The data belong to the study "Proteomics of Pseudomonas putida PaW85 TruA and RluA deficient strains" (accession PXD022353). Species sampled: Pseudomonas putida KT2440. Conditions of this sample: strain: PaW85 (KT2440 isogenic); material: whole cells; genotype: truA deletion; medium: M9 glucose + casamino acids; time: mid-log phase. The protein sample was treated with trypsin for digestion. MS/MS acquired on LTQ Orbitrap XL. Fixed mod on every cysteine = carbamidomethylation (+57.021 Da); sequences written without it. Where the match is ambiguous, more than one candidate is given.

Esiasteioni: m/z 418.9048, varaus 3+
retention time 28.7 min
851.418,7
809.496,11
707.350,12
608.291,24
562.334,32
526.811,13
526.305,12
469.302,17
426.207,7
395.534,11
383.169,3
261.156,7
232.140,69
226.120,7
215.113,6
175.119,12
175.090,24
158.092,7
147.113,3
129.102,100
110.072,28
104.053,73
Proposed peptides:
1. MADKGIIHKNK, probability 99%
Elemental formula: C54H95N17O15S
Theoretical neutral mass: 1253.6914 Da
Precursor mass error: +0.9 ppm
Backbone bonds with an ion: 7 of 10
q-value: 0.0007
Precursor neutral mass: 1253.693 Da
Stretches of unproven order: G5-I7, H8-K9
Explained peaks: immonium M (104.05), immonium H (110.07), y1-H2O (129.10), y1 (147.11), a2 (175.09), y2 (261.16), y8^2+ (469.30), y4 (526.31), y9^2+ (526.81), y10^2+ (562.33), y7 (809.50)